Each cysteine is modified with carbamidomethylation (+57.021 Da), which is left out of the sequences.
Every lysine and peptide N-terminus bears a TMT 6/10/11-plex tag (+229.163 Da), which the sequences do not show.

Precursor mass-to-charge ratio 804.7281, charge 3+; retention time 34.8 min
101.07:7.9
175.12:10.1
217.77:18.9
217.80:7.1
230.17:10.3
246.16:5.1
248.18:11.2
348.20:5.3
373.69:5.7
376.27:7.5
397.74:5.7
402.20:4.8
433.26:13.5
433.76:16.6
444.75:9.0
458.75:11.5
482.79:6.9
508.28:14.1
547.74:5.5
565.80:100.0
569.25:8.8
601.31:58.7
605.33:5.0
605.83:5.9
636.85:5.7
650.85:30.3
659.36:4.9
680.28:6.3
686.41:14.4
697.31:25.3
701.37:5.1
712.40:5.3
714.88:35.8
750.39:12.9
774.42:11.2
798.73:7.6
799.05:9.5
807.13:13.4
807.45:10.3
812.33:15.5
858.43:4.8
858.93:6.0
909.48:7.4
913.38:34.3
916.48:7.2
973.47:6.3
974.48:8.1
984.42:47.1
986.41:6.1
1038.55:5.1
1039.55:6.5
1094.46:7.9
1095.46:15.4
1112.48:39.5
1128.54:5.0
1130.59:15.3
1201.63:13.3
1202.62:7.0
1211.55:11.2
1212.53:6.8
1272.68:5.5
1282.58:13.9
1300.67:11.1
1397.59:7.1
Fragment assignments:
m/z 101.07: immonium Q
m/z 175.12: y1
m/z 230.17: intact tag
m/z 246.16: y2
m/z 373.69: b4^2+
m/z 402.20: b5^2+
m/z 458.75: b6^2+
m/z 508.28: b7^2+
m/z 547.74: y9-18^2+
m/z 565.80: b8^2+
m/z 569.25: y4
m/z 601.31: b9^2+
m/z 650.85: b10^2+
m/z 680.28: y5-17
m/z 697.31: y5
m/z 714.88: b11^2+
m/z 750.39: b12^2+
m/z 798.73: precursor-18^3+
m/z 799.05: precursor-17^3+
m/z 812.33: y6
m/z 858.43: b14^2+
m/z 858.93: b14^2+ M+1
m/z 913.38: y7
m/z 916.48: b6
m/z 984.42: y8
m/z 1094.46: y9-18
m/z 1095.46: y9-17
m/z 1112.48: y9
m/z 1130.59: b8
m/z 1201.63: b9
m/z 1211.55: y10
m/z 1272.68: a10
m/z 1282.58: y11
m/z 1300.67: b10
m/z 1397.59: y12
Plausible peptides: {"RCAEGLVDAVQATDQYCAR": "near certain, 99%"}
Precursor mass error: +4.1 ppm; Intensity explained: 72%; Bond coverage: 14 of 18; From protein: Conserved oligomeric Golgi complex subunit 1 (Cog1, A0A8I6AFV4); Residues: 93-111; Organism: Rattus norvegicus; Precursor neutral mass: 2411.162 Da; Residues the ladder does not order: R1-E4, Y16-C17

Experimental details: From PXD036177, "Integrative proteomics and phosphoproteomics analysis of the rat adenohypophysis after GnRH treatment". The biological source of the sample is Rattus norvegicus. Experimental condition: material: adenohypophysis; multiplexed conditions: negative control and GnRH (gonadorelin) treated. The peptides result from digestion with trypsin. Fragmentation: HCD; instrument: Q Exactive HF.